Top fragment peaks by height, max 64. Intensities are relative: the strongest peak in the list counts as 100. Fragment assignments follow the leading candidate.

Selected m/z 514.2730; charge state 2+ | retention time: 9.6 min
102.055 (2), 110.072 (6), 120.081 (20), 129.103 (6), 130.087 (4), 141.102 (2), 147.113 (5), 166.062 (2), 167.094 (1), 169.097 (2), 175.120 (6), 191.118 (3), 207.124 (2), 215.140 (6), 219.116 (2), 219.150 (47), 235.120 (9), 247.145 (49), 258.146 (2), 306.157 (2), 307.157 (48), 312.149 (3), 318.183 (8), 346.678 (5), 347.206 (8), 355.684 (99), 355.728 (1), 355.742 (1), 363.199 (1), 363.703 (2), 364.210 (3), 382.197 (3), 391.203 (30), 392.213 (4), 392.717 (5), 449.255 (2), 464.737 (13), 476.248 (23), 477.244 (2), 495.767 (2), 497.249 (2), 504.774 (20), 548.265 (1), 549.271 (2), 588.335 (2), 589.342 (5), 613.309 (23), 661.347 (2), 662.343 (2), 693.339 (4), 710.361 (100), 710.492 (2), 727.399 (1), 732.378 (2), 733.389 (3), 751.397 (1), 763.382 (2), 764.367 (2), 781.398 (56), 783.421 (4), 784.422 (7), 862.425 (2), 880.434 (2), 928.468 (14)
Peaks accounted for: 710.361 is y6+ | 355.684 is y6++ | 781.398 is y7+ | 247.145 is b2+ | 307.157 is y5++ | 219.150 is a2+ | 391.203 is y7++ | 613.309 is y5+ | 476.248 is y4+ | 120.081 is imm F | 928.468 is y8+ | 464.737 is y8++ | 235.120 is int(PH) | 347.206 is y3+ | 318.183 is b3+ | 175.120 is y1+ | 110.072 is imm H | 346.678 is y6-H2O++ | 693.339 is y6-NH3+ | 382.197 is y7-H2O++ | 191.118 is int(FA-CO) | 141.102 is int(AP-CO) | 207.124 is int(PH-CO) | 763.382 is y7-H2O+ | 102.055 is imm E | 306.157 is int(APH) | 169.097 is int(AP) | 219.116 is int(FA)
Leading candidate: VFAPHETAR (prob. 99%)
Modifications: none | Elemental formula: C46H70N14O13 | Precursor mass error: +6.6 ppm | Share of listed intensity explained: 84% | Bonds covered: 7 of 8 | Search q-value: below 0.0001 | From protein: Aldehyde dehydrogenase (NADP) family protein (DVU_3294, Q725Y0) | Location: 274-282 | Species: Nitratidesulfovibrio vulgaris | Observed mass: 1026.531 Da

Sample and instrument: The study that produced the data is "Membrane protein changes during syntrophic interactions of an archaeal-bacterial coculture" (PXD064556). The study covers Nitratidesulfovibrio vulgaris str. Hildenborough and Methanococcus maripaludis S2. Sample conditions: material: whole cells; medium: CCMA medium, anaerobic, 37 °C; time: stationary phase. Protease for the digest: trypsin. Precursors were fragmented using HCD; instrument: Orbitrap Exploris 480.